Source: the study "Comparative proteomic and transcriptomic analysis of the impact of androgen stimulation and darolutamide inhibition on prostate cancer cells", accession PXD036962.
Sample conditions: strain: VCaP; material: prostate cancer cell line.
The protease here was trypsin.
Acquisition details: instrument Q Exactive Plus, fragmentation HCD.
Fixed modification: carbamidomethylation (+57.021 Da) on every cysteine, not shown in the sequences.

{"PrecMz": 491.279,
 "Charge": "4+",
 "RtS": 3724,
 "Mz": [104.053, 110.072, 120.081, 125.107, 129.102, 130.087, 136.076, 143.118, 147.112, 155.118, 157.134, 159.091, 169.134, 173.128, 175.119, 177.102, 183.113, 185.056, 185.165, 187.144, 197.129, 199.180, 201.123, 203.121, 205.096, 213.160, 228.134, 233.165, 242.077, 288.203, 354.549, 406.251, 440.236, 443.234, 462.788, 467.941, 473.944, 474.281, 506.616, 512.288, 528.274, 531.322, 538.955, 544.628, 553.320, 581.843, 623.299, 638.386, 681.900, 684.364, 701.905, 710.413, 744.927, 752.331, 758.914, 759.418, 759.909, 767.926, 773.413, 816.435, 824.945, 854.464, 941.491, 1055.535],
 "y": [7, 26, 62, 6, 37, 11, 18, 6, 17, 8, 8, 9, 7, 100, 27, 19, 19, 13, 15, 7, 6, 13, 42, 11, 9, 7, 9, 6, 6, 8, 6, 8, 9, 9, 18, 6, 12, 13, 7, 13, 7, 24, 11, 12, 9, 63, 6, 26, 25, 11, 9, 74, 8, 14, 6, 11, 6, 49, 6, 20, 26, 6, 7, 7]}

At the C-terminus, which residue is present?
R, that is, arginine.

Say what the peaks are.
- y1 +R, 175.119
- y4 +PNG, 443.234
- y7^2+ +VIR, 406.251
- y8^2+ +L, 462.788
- y9^2+ +H, 531.322
- y9^3+, 354.549
- y10^2+ +T, 581.843
- y11^2+ +I, 638.386
- y12^2+ +S, 681.900
- y13^2+ +G, 710.413
- y13^3+, 473.944
- y14^2+ +N[+0.9840], 767.926
- y14^3+, 512.288
- y15^2+ +N, 824.945
- b2 +LS, 201.123
- y13-NH3^2+, 701.905
- y14-H2O^2+, 758.914
- y14-NH3^2+, 759.418
- y15-NH3^2+, 816.435
- b2-H2O, 183.113
- a2, 173.128
- internal LV-CO, 185.165
- internal LV, 213.160
- internal LN, 228.134
- immonium H, 110.072
- y13^3+ isotope, 474.281

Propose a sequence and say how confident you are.
LSLNN[+0.9840]GSITHLVIRPNGR (confidence 98%)